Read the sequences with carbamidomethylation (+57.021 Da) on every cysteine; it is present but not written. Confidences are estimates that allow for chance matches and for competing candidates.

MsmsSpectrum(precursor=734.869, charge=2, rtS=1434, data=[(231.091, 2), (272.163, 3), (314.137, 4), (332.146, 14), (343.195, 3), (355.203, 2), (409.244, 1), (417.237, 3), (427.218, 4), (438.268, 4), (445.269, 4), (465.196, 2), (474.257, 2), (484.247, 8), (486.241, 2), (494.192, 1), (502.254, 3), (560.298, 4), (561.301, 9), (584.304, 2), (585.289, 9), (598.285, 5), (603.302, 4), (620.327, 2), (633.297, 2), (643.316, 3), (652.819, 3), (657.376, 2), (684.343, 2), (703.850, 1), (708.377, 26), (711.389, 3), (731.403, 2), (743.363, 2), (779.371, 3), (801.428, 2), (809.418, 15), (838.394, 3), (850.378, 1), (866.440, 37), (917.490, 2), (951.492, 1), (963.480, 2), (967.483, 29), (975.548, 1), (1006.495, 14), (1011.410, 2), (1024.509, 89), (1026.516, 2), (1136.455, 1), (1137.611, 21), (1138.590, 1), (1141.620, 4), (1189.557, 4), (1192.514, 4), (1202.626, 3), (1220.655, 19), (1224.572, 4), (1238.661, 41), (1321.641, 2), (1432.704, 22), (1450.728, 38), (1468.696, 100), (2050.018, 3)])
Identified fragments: 272.163: int TIG, 314.137: b3-H2O, 332.146: b3, 427.218: b4-H2O, 465.196: int TFDT, 474.257: a5, 484.247: y9^2+, 502.254: b5, 560.298: y11-H2O^2+, 561.301: y5, 585.289: b6-H2O, 603.302: b6, 684.343: y13^2+, 708.377: y6, 743.363: b8-H2O, 809.418: y7, 866.440: y8, 967.483: y9, 1006.495: y10-H2O, 1024.509: y10, 1137.611: y11, 1238.661: y12
Top hit: TETIGTGTFDTVAR - high, 99%
Molecular formula: C62H101N17O24 | Calculated monoisotopic mass: 1467.7205 Da | Intensity explained: 56% | Bond coverage: 9 of 13 | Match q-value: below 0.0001 | Observed mass: 1467.723 Da

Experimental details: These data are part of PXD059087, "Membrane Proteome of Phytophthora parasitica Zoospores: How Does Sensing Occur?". This one is from Phytophthora nicotianae. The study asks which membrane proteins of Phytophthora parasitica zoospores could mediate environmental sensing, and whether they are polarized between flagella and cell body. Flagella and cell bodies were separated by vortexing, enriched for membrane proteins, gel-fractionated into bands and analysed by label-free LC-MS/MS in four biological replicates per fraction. The proteins were cleaved with trypsin. What were the spectra measured on? timsTOF Pro.